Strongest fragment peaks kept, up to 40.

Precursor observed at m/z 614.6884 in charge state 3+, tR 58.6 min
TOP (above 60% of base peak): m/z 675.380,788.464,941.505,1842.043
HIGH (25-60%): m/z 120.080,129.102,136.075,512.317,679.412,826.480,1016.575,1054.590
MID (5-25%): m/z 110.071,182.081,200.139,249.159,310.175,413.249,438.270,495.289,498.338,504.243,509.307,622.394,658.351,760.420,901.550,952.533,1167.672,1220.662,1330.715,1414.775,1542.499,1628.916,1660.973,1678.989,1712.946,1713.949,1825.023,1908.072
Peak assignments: 182.081 y1 | 310.175 y2 | 438.270 y3 | 509.307 y4 | 622.394 y5 | 679.412 y6 | 826.480 y7 | 941.505 y8 | 1054.590 y9 | 1167.672 y10 | 1713.949 y15 | 413.249 b4 | 512.317 b5 | 675.380 b6 | 788.464 b7 | 901.550 b8 | 1016.575 b9 | 1220.662 b11 | 1660.973 b15 | 495.289 b5-NH3 | 658.351 b6-NH3 | 1842.043 precursor | 200.139 AK internal | 120.080 immonium F | 136.075 immonium Y
Sequence: KGNLVYIIDFGLAKKY 0.99
Modified residues: none; Elemental formula: C89H140N20O22; Calculated monoisotopic mass: 1841.0451 Da; Mass error: -0.9 ppm; Bonds covered: 13 of 15; Precursor neutral mass: 1841.043 Da; Residues the ladder does not order: G2-L4

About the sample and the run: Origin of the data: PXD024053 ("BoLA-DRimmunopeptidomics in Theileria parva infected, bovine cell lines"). Sample: Bos taurus. These peptides were analyzed without prior protease digestion.